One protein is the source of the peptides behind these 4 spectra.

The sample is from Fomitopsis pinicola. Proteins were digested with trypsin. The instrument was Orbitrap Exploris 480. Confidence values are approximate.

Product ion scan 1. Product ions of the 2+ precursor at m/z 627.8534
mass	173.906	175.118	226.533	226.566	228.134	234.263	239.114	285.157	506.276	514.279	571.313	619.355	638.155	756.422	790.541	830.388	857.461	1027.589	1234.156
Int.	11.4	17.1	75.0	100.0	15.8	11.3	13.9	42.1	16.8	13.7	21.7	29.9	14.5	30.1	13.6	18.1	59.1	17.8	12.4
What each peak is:
mz,ion
175.118,y1
506.276,y4
619.355,y5
756.422,y6
857.461,y7
1027.589,y9
571.313,y10^2+
228.134,b2
285.157,b3
239.114,TH internal
Candidate sequences:
  LNGITHITVMR | 0.99

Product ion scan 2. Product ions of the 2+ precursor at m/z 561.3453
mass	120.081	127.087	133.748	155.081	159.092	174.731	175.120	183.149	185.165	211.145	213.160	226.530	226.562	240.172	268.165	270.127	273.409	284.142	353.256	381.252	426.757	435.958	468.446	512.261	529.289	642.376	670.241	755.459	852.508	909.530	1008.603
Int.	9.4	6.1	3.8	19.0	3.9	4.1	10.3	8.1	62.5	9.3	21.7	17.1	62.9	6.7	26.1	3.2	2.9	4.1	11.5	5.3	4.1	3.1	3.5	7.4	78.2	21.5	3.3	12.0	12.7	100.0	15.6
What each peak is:
mz,ion
175.120,y1
529.289,y4
642.376,y5
755.459,y6
852.508,y7
426.757,y7^2+
909.530,y8
1008.603,y9
213.160,b2
512.261,y4-NH3
185.165,a2
127.087,GP-CO internal
155.081,GP internal
183.149,PL-CO internal
211.145,PL internal
268.165,GPL internal
284.142,PW internal
381.252,GPLL internal
159.092,imm W
Candidate sequences:
  IVGPLLPWAR | 0.99

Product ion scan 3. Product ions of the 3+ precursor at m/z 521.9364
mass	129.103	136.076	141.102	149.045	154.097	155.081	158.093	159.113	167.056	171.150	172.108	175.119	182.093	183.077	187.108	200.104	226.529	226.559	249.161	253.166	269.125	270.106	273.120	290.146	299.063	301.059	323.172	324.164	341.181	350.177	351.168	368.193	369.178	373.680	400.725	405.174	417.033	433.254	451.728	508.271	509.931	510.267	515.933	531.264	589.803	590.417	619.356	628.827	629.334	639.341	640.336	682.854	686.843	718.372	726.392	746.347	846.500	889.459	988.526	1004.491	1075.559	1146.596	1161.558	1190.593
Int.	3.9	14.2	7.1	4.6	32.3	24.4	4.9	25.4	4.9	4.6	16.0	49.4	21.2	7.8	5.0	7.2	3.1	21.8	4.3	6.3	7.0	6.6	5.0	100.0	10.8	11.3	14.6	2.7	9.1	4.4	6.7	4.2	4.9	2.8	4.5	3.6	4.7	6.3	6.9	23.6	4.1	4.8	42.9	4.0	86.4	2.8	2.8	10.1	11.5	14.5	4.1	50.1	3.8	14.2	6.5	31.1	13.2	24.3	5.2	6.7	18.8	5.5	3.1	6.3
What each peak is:
mz,ion
175.119,y1
290.146,y2
405.174,y3
746.347,y6
373.680,y6^2+
451.728,y7^2+
508.271,y8^2+
589.803,y9^2+
639.341,y10^2+
682.854,y11^2+
718.372,y12^2+
200.104,b2
158.093,y1-NH3
273.120,y2-NH3
182.093,b2-H2O
183.077,b2-NH3
269.125,b3-H2O
270.106,b3-NH3
368.193,b4-H2O
369.178,b4-NH3
400.725,b7-H2O^2+
628.827,b11-H2O^2+
172.108,a2
515.933,precursor-H2O^3+
159.113,SV-CO internal
187.108,SV internal
433.254,YLR internal
136.076,imm Y
629.334,b11-H2O^2+ 13C
Candidate sequences:
  QASVYLRPMIDDR | 0.99

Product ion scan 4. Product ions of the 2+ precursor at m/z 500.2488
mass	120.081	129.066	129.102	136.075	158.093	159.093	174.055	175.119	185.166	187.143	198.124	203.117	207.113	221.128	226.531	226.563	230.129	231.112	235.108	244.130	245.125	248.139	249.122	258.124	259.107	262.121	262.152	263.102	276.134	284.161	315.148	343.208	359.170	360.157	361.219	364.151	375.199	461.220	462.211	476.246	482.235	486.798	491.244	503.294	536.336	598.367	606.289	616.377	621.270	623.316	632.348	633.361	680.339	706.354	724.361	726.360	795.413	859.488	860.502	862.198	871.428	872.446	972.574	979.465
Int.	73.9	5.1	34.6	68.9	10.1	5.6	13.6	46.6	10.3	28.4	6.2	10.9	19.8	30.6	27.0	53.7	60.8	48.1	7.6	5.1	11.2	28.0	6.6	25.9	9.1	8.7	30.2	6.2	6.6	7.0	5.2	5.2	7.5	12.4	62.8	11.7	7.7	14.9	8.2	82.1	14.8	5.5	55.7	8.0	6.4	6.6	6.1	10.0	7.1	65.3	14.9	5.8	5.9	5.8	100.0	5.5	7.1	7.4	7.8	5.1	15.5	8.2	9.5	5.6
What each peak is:
mz,ion
175.119,y1
262.152,y2
361.219,y3
476.246,y4
623.316,y5
724.361,y6
871.428,y7
276.134,b2
158.093,y1-NH3
245.125,y2-NH3
343.208,y3-H2O
606.289,y5-NH3
706.354,y6-H2O
258.124,b2-H2O
259.107,b2-NH3
359.170,b3-H2O
360.157,b3-NH3
621.270,b5-H2O
248.139,a2
491.244,precursor-H2O^2+
221.128,FT-CO internal
231.112,FT-H2O internal
235.108,FD-CO internal
249.122,FT internal
263.102,FD internal
364.151,TFD internal
120.081,imm F
Candidate sequences:
  QFTFDVSR | 0.99

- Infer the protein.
  Cytochrome P450 (FOMPIDRAFT_132141, S8F2E8, Fomitopsis schrenkii).

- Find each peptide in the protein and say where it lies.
  QFTFDVSR (200-207), IVGPLLPWAR (222-231), QASVYLRPMIDDR (236-248), LNGITHITVMR (354-364).

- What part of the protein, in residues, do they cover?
  Together they cover 42 out of 499 residues (8%).